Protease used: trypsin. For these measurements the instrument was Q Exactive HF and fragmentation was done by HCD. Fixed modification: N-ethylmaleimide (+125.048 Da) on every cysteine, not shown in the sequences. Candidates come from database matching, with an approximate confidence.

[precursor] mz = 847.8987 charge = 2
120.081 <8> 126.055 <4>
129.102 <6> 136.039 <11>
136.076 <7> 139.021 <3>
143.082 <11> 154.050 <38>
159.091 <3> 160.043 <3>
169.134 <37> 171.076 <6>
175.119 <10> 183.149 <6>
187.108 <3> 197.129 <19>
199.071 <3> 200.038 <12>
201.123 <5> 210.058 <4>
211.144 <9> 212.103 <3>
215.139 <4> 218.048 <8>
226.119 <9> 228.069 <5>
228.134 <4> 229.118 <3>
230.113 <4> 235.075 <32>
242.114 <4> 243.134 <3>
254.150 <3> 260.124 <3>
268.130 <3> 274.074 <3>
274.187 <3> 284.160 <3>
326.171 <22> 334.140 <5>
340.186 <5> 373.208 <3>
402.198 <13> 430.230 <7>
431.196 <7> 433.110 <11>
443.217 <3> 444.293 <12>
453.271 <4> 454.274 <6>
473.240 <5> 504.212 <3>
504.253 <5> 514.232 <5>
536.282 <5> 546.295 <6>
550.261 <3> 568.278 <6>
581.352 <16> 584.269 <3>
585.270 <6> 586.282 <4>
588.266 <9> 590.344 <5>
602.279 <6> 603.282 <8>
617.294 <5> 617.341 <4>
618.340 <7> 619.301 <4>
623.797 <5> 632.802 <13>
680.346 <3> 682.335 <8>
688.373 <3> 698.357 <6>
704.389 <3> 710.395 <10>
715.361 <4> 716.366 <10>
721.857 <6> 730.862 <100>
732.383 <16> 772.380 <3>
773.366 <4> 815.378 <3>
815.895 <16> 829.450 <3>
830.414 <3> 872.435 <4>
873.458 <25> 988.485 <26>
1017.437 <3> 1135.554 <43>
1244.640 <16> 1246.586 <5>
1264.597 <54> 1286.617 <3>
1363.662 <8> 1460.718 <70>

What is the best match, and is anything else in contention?
- SM[+15.9949]PVEFDYEHGLVR: 99%

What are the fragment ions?
120.081: F immonium | 136.076: Y immonium | 169.134: int(PV-CO) | 171.076: b2-CH4SO | 175.119: y1 | 197.129: int(PV) | 201.123: int(VE-CO) | 229.118: int(VE) | 235.075: b2 | 268.130: b3-CH4SO | 274.187: y2 | 326.171: int(PVE) | 431.196: b4 | 444.293: y4 | 473.240: int(PVEF) | 568.278: y9++ | 581.352: y5 | 588.266: int(PVEFD) | 623.797: y10-H2O++ | 632.802: y10++ | 682.335: y11++ | 710.395: y6 | 721.857: y12-H2O++ | 730.862: y12++ | 815.895: precursor-CH4SO++ | 873.458: y7 | 988.485: y8 | 1135.554: y9 | 1246.586: y10-H2O | 1264.597: y10 | 1363.662: y11 | 1460.718: y12

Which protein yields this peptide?
Vitellogenin-6 (vit-6, P18948), residues 120 to 133.

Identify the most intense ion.
m/z 730.862: y12++, the last 12 residues (PVEFDYEHGLVR), charge 2+.